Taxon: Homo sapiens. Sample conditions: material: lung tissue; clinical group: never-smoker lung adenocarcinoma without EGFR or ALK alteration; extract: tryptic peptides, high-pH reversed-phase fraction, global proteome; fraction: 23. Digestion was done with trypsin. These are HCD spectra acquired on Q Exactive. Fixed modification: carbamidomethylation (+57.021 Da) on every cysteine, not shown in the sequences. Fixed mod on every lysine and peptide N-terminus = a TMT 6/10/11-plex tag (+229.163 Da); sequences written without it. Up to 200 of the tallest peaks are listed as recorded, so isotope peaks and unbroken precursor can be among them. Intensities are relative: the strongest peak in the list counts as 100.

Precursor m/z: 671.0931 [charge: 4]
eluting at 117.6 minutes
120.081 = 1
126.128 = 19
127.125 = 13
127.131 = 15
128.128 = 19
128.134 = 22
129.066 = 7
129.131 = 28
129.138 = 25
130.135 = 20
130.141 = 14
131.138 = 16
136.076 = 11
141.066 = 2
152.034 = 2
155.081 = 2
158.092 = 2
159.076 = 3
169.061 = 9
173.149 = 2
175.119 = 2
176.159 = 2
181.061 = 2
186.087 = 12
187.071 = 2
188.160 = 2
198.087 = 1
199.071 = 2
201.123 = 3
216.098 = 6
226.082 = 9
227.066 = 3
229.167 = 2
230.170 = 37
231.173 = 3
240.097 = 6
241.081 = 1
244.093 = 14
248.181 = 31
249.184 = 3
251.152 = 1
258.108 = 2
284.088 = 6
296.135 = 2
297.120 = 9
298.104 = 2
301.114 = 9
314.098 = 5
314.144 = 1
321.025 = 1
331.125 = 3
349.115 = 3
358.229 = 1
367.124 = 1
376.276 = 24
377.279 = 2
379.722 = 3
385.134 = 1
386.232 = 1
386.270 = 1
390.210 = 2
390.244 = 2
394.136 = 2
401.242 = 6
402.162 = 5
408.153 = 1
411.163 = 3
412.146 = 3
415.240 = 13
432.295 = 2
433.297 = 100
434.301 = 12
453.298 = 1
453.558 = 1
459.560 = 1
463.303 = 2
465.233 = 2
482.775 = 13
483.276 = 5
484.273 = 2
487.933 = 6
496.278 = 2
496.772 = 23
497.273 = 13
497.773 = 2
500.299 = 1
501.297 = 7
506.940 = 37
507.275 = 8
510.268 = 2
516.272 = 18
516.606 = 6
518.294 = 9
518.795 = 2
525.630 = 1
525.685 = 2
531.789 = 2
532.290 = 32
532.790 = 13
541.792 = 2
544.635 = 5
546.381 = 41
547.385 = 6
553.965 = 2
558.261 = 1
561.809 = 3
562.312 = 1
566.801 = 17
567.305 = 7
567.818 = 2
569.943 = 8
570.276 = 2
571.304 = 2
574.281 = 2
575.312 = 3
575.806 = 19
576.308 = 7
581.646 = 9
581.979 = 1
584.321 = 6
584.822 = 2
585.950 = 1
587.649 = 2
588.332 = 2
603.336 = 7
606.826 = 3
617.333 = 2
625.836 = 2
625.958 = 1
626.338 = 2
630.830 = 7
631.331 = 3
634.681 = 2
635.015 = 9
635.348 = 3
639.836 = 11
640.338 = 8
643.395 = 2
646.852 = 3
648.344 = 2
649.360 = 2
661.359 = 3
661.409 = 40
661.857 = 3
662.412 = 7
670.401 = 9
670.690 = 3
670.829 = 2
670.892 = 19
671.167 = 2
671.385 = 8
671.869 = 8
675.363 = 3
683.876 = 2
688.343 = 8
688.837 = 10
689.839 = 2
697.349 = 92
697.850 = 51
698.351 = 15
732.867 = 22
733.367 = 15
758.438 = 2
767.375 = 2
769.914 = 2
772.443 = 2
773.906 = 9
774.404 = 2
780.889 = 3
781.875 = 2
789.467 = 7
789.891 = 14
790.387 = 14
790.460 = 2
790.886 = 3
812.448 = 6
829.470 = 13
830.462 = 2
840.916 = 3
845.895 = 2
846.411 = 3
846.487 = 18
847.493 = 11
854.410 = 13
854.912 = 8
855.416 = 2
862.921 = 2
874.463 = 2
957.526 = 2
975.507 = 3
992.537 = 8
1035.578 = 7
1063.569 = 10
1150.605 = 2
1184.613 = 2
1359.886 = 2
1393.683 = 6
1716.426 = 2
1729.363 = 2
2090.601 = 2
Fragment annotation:
| m/z | ion |
|---|---|
| 376.276 | y1+ +K |
| 433.297 | y2+ +G |
| 546.381 | y3+ +L |
| 661.409 | y4+ +D |
| 789.467 | y5+ +Q |
| 846.487 | y6+ +G |
| 386.270 | b1+ +R |
| 501.297 | b2+ +D |
| 251.152 | b2++ |
| 588.332 | b3+ +S |
| 758.438 | b5+ +LG |
| 379.722 | b5++ |
| 829.470 | b6+ +A |
| 415.240 | b6++ |
| 992.537 | b7+ +Y |
| 496.772 | b7++ |
| 1063.569 | b8+ +A |
| 532.290 | b8++ |
| 1150.605 | b9+ +S |
| 575.806 | b9++ |
| 639.836 | b10++ +Q |
| 1393.683 | b11+ +D |
| 697.349 | b11++ |
| 732.867 | b12++ +A |
| 789.891 | b13++ +N |
| 854.410 | b14++ +E |
| 643.395 | y4-H2O+ |
| 772.443 | y5-NH3+ |
| 386.232 | y5-H2O++ |
| 957.526 | y7-NH3+ |
| 484.273 | b2-NH3+ |
| 571.304 | b3-NH3+ |
| 812.448 | b6-NH3+ |
| 975.507 | b7-NH3+ |
| 566.801 | b9-H2O++ |
| 630.830 | b10-H2O++ |
| 688.343 | b11-H2O++ |
| 688.837 | b11-NH3++ |
| 780.889 | b13-H2O++ |
| 845.895 | b14-NH3++ |
| 1035.578 | a8+ |
| 129.066 | internal GA |
| 141.066 | internal AS-H2O |
| 158.092 | internal AN-CO |
| 159.076 | internal AS |
| 186.087 | internal AN |
| 187.071 | internal DA |
| 198.087 | internal SQ-H2O |
| 201.123 | internal SL |
| 216.098 | internal SQ |
| 240.097 | internal EQ-H2O |
| 244.093 | internal QD |
| 258.108 | internal EQ |
| 301.114 | internal DAN |
| 314.144 | internal QGQ |
| 331.125 | internal SQD |
| 402.162 | internal ASQD |
| 136.076 | imm Y |
| 230.170 | intact tag |
| 126.128 | reporter ion |
| 127.125 | reporter ion |
| 127.131 | reporter ion |
| 128.128 | reporter ion |
| 128.134 | reporter ion |
| 129.131 | reporter ion |
| 129.138 | reporter ion |
| 130.135 | reporter ion |
| 130.141 | reporter ion |
| 131.138 | reporter ion |
| 231.173 | intact tag isotope |
| 377.279 | y1+ isotope |
| 434.301 | y2+ isotope |
| 497.273 | b7++ isotope |
| 497.773 | b7++ 2nd isotope |
| 532.790 | b8++ isotope |
| 547.385 | y3+ isotope |
| 567.305 | b9-H2O++ isotope |
| 576.308 | b9++ isotope |
| 631.331 | b10-H2O++ isotope |
| 640.338 | b10++ isotope |
| 662.412 | y4+ isotope |
| 697.850 | b11++ isotope |
| 698.351 | b11++ 2nd isotope |
| 733.367 | b12++ isotope |
| 790.387 | b13++ isotope |
| 790.886 | b13++ 2nd isotope |
| 847.493 | y6+ isotope |
| 854.912 | b14++ isotope |
| 855.416 | b14++ 2nd isotope |
Potential peptides:
* RDSLGAYASQDANEQGQDLGK (0.99)
Modified residues: only the fixed ones
Chemical formula: C106[13C]8H183N31[15N]2O41
Monoisotopic mass: 2680.3458 Da
Share of listed intensity explained: 72%
Cleavages seen: 19 of 20
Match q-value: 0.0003
Protein: 182 kDa tankyrase-1-binding protein (TNKS1BP1, Q9C0C2)
Observed mass: 2680.343 Da
Order not fixed by the main ion series: L4-G5